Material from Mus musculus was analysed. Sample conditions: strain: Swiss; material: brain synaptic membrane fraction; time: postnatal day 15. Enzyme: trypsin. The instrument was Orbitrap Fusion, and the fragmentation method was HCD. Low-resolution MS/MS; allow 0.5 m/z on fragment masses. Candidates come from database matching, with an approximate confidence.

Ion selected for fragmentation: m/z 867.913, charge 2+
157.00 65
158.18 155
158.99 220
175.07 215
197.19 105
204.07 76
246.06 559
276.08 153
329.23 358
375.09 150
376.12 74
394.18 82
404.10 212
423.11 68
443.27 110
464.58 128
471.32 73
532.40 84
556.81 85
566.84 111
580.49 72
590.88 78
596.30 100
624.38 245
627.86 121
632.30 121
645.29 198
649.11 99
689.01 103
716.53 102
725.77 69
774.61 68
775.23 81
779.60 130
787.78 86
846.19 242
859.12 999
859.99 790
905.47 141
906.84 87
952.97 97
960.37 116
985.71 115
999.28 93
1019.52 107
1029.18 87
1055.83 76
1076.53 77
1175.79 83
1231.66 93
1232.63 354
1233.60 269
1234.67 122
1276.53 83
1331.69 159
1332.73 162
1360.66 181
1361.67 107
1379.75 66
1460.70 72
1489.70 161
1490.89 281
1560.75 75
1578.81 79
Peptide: NATGCLRNVSSAGEEAR (99%)
Molecular formula: C67H115N25O27S | Monoisotopic mass: 1733.8115 Da | Bonds covered: 8 of 16 | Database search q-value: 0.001 | Protein: Catenin delta-2 (Ctnnd2, O35927)
Assignments: 175.07: y(1); 246.06: y(2); 375.09: y(3); 632.30: y(6); 905.47: y(9); 1019.52: y(10); 645.29: y(12)++; 1231.66: b(13); 1360.66: b(14); 1489.70: b(15); 1560.75: b(16); 157.00: y(1)-H2O; 158.18: a(2) or y(1)-NH3; 859.12: precursor-H2O++; 1361.67: b(14) iso1